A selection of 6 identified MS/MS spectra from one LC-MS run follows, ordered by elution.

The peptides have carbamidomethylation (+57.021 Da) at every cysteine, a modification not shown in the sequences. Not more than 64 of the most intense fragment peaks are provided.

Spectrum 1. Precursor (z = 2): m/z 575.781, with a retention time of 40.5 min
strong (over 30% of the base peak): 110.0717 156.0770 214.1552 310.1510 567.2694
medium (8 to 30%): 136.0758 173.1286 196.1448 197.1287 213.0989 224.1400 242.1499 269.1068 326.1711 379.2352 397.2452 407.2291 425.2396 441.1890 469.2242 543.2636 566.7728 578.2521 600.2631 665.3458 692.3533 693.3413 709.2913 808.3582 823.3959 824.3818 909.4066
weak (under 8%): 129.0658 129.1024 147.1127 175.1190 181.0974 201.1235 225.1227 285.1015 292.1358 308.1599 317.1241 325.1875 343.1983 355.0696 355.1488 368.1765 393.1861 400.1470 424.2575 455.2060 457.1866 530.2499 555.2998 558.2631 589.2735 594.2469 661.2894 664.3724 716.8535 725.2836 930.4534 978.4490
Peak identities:
- y(3), 310.15
- y(1), 156.08
- immonium H, 110.07
- prec-NH3^2, 567.27
- a(2), 214.16
- y(4), 441.19
- prec-H2O^2, 566.77
- b(6)-NH3, 693.34
- y(8), 909.41
- b(3)-NH3, 326.17
- y(2), 213.10
- b(4)-NH3, 425.24
- y(6), 709.29
- y(5), 578.25
- int(MH), 269.11
- b(7)-H2O, 823.40
- b(7)-NH3, 824.38
- b(6)-H2O, 692.35
- b(2), 242.15
- int(TV-CO), 173.13
- int(TVMH), 469.22
- b(2)-H2O, 224.14
- y(7), 808.36
- b(9)-NH3, 978.45
- b(4)-H2O, 424.26
- int(TV), 201.12
- b(2)-NH3, 225.12
- y(8)^2, 455.21
- int(MHM), 400.15
- b(3)-H2O, 325.19
- b(5)-H2O, 555.30
- y(6)^2, 355.15
- int(VMH), 368.18
- b(3), 343.20
Best match: QLTVMHMPGH - 99%
Molecular formula: C49H79N15O13S2

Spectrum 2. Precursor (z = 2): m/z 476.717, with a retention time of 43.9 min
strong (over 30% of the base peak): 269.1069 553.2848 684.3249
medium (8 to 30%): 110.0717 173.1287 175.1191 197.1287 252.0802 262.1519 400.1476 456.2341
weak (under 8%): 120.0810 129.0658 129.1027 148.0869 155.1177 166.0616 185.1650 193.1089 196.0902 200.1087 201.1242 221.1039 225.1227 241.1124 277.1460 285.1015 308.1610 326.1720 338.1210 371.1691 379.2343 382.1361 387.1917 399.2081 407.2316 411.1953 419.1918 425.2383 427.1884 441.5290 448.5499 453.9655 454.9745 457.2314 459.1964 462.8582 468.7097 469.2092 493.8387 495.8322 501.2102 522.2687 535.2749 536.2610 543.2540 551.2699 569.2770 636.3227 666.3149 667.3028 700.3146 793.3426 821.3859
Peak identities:
- y(5), 553.28
- b(2), 269.11
- y(6), 684.32
- b(3), 400.15
- immonium H, 110.07
- y(1), 175.12
- y(2), 262.15
- y(4), 456.23
- y(5)^2, 277.15
- a(2), 241.11
- y(3), 399.21
- y(5)-NH3, 536.26
- y(7)^2, 411.20
- y(7), 821.39
- b(3)-H2O, 382.14
- y(6)-NH3, 667.30
- y(6)-H2O, 666.31
- y(5)-H2O, 535.27
Best match: MHMPGHSR - 99%
Molecular formula: C38H61N15O10S2

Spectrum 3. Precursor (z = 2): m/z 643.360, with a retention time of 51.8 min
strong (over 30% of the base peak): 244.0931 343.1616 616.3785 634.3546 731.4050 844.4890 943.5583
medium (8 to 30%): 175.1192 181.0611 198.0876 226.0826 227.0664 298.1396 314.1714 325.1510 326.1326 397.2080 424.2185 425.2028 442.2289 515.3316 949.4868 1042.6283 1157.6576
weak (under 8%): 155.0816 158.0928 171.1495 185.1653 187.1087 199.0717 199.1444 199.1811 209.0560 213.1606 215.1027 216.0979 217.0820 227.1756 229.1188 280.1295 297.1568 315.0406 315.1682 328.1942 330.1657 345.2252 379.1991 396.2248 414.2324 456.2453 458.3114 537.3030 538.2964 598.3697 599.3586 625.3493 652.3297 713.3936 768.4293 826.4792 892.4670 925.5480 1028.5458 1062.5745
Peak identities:
- y(8), 844.49
- y(7), 731.41
- y(9), 943.56
- y(6), 616.38
- b(3), 343.16
- b(2), 244.09
- prec-H2O^2, 634.35
- b(2)-H2O, 226.08
- y(10), 1042.63
- b(3)-H2O, 325.15
- b(4)-NH3, 425.20
- b(4)-H2O, 424.22
- b(3)-NH3, 326.13
- y(5), 515.33
- b(2)-NH3, 227.07
- b(4), 442.23
- y(1), 175.12
- int(DVV), 314.17
- y(11), 1157.66
- y(7)-H2O, 713.39
- y(3), 345.23
- int(DV), 215.10
- y(8)-H2O, 826.48
- a(2), 216.10
- b(6)-H2O, 652.33
- a(3), 315.17
- y(6)-H2O, 598.37
- int(VI-CO), 185.17
- int(DT), 217.08
- int(VV-CO), 171.15
- y(3)-NH3, 328.19
- int(DT-H2O), 199.07
- y(4), 458.31
- int(IDT), 330.17
- int(DV-CO), 187.11
- y(8)-NH3^2, 414.23
- int(VI), 213.16
- y(9)-H2O, 925.55
- y(1)-NH3, 158.09
- b(5)-H2O, 537.30
- int(VV), 199.14
- int(ID), 229.12
Best match: QDVVIDTGLGLR - 99%
Molecular formula: C55H96N16O19

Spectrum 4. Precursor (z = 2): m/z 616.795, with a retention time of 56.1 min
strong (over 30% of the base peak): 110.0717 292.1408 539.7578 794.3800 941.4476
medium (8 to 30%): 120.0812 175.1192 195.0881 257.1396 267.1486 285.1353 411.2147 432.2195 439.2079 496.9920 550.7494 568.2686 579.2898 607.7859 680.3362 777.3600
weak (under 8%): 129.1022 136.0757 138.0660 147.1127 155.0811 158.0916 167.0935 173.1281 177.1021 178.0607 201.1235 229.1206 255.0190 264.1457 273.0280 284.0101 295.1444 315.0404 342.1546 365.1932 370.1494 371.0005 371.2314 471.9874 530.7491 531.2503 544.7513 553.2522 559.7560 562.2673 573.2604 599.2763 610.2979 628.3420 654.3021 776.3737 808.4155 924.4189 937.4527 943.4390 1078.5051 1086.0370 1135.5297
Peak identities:
- y(8), 941.45
- y(9)^2, 539.76
- y(7), 794.38
- immonium H, 110.07
- b(3), 292.14
- y(6), 680.34
- y(1), 175.12
- y(5), 579.29
- prec-H2O^2, 607.79
- immonium F, 120.08
- y(10)^2, 568.27
- int(GH), 195.09
- int(HF), 285.14
- y(4), 432.22
- int(HF-CO), 257.14
- b(4), 439.21
- a(4), 411.21
- y(7)-NH3, 777.36
- y(10), 1135.53
- int(GHF), 342.15
- b(5), 553.25
- y(8)-NH3, 924.42
- y(5)-NH3, 562.27
- a(3), 264.15
- y(9), 1078.51
- y(7)-H2O, 776.37
- b(6), 654.30
- int(GH-CO), 167.09
- y(10)-NH3^2, 559.76
- y(1)-NH3, 158.09
- y(9)-H2O^2, 530.75
- b(2), 155.08
Best match: PGHFNTFGAER - 99%
Molecular formula: C55H77N17O16

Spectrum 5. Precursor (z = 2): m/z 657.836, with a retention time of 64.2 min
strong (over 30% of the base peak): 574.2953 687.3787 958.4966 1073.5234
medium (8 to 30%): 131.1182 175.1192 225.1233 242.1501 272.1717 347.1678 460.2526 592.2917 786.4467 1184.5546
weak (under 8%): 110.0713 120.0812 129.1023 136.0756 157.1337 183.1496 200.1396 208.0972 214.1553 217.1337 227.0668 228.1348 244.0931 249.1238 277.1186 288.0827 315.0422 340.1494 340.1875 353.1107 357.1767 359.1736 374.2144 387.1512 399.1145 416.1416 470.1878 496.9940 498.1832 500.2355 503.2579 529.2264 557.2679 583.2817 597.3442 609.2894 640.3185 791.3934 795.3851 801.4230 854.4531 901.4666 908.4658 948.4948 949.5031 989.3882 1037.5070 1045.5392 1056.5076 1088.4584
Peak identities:
- y(10), 1073.52
- y(5), 574.30
- y(6), 687.38
- y(9), 958.50
- b(2), 242.15
- y(7), 786.45
- y(1), 175.12
- b(2)-NH3, 225.12
- y(3), 347.17
- y(11)-NH3, 1184.55
- y(11)-H2O^2, 592.29
- y(4), 460.25
- b(3), 357.18
- y(8), 901.47
- int(QD), 244.09
- int(IN), 228.13
- int(IN-CO), 200.14
- int(DGDV), 387.15
- y(5)-NH3, 557.27
- b(5), 529.23
- int(DGD), 288.08
- a(2), 214.16
- b(3)-NH3, 340.15
- int(QDGD), 416.14
Best match: LQDGDVINLGDR - 99%
Molecular formula: C54H91N17O21

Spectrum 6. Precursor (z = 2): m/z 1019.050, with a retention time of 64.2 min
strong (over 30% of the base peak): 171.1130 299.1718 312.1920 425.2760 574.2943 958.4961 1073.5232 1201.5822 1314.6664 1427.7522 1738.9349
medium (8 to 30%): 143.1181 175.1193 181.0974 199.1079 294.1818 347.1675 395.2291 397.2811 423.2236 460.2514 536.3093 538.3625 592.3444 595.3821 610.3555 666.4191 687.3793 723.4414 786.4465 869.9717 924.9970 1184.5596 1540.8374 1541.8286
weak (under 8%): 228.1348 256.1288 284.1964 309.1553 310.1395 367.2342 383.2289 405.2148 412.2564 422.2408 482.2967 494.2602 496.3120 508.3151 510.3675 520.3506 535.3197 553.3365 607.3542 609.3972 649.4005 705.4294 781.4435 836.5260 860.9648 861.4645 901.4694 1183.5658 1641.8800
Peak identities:
- y(12), 1314.67
- y(9), 958.50
- y(11), 1201.58
- y(10), 1073.52
- y(13), 1427.75
- y(5), 574.29
- b(3), 299.17
- y(16), 1738.93
- b(2), 171.11
- int(PTLI), 425.28
- int(PTL), 312.19
- y(16)^2, 869.97
- y(7), 786.45
- a(2), 143.12
- y(3), 347.17
- y(17)-H2O^2, 925.00
- int(PTL-H2O), 294.18
- y(6), 687.38
- y(11)-NH3, 1184.56
- y(1), 175.12
- b(7), 723.44
- b(6), 610.36
- b(6)-H2O, 592.34
- y(4), 460.25
- int(PT-H2O), 181.10
- int(PTLIL), 538.36
- int(PT), 199.11
- y(14) 13C, 1541.83
- int(PTLILQ), 666.42
- y(14), 1540.84
- int(VQ), 228.13
- b(8), 836.53
- y(8), 901.47
- b(7)-H2O, 705.43
- y(11)-H2O, 1183.57
- y(16)-NH3^2, 861.46
- y(15), 1641.88
- y(16)-H2O^2, 860.96
Best match: AVQPTLILQDGDVINLGDR - 99%
Molecular formula: C88H149N25O30

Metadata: The sample comes from Homo sapiens. The data were collected using HCD fragmentation.